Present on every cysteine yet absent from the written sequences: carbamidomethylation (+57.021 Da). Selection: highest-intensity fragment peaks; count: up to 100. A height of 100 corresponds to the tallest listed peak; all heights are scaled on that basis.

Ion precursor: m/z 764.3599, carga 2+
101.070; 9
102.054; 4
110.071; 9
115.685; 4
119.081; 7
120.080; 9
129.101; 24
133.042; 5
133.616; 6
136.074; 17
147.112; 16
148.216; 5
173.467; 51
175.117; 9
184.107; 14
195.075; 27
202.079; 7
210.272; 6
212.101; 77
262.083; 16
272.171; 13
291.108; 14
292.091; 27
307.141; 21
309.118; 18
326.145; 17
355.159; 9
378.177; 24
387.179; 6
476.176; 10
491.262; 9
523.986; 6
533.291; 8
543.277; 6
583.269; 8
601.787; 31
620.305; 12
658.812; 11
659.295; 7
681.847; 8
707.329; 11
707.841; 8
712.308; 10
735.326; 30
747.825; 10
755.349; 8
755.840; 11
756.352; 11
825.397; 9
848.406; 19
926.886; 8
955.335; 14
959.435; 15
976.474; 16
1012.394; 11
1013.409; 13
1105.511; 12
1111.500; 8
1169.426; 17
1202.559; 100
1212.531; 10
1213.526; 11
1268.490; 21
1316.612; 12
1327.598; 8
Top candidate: NPNPEQIDEIACK (0.99)
Modifications: only the fixed ones
Formula: C63H102N18O24S
Theoretical neutral mass: 1526.7035 Da
Precursor error: +1.1 ppm
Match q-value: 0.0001
Taxon: Labeo rohita
Observed mass: 1526.705 Da
Stretches of unproven order: none
Labelled peaks: y1 at 147.11; y2 at 307.14; y3 at 378.18; y4 at 491.26; y5 at 620.31; y6 at 735.33; y7 at 848.41; y8 at 976.47; y9 at 1105.51; y10 at 1202.56; y10++ at 601.79; y11 at 1316.61; y11++ at 658.81; y12++ at 707.33; b2 at 212.10; b3 at 326.15; y1-H2O at 129.10; y8-NH3 at 959.44; b2-NH3 at 195.08; b3-NH3 at 309.12; a2 at 184.11; precursor-H2O++ at 755.35; precursor-NH3++ at 755.84; internal-PEQ at 355.16; internal-PEQID at 583.27; internal-PEQIDE at 712.31; immonium Q at 101.07; immonium E at 102.05; immonium C(cam) at 133.04
Likely co-fragmented peptide: TCVDVDECMMNR, charge 2, m/z 765.30; its peaks: y1 at 175.12; b2 at 262.08; b4 at 476.18; y7 at 955.34; y9 at 1169.43; y10 at 1268.49

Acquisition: The sample derives from Labeo rohita. Sample details: material: intestine tissue; treatment: vehicle (PBS injection); time: 48 hours post infection. The sample was digested using trypsin. Spectra were recorded on Orbitrap Fusion using HCD fragmentation.